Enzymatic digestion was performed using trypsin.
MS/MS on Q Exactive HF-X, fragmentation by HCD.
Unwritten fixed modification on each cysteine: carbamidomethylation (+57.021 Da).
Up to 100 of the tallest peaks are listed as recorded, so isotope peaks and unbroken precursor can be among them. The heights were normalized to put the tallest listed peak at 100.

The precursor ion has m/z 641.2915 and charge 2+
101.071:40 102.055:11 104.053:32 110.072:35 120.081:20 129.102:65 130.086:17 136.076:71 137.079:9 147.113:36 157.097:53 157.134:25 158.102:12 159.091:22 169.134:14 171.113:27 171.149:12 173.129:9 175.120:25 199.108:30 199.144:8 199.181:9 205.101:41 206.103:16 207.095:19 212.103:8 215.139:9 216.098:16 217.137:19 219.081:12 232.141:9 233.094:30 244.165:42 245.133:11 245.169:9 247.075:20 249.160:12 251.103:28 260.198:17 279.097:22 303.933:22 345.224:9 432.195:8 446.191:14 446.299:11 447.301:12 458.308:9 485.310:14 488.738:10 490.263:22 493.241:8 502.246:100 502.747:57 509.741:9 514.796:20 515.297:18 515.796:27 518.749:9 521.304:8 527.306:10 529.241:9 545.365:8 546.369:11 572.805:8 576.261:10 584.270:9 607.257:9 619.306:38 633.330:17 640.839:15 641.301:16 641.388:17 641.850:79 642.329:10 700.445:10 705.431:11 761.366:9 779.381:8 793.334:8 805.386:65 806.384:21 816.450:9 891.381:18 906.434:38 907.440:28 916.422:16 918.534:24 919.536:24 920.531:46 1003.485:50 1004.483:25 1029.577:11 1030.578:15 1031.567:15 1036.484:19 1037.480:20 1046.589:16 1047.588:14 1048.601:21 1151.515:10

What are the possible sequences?
YDPTWESLDR, 99%

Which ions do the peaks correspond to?
- y_8++, 502.246
- Imm-Y, 136.076
- y_6, 805.386
- y_8++ M+1, 502.747
- y_8, 1003.485
- y_7, 906.434
- y_5, 619.306
- a_2, 251.103
- y_7 M+1, 907.440
- y_1, 175.120
- y_8 M+1, 1004.483
- b_2, 279.097
- y_4, 490.263
- Imm-W, 159.091
- y_6 M+1, 806.384
- Imm-E, 102.055
- Imm-Y M+1, 137.079
- y_8-H2O++, 493.241

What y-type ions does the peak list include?
y1, y4, y5, y6, y7 and y8.

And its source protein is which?
Plasma alpha-L-fucosidase (Fuca2, Q99KR8), residues 28 to 37.

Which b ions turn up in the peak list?
b2.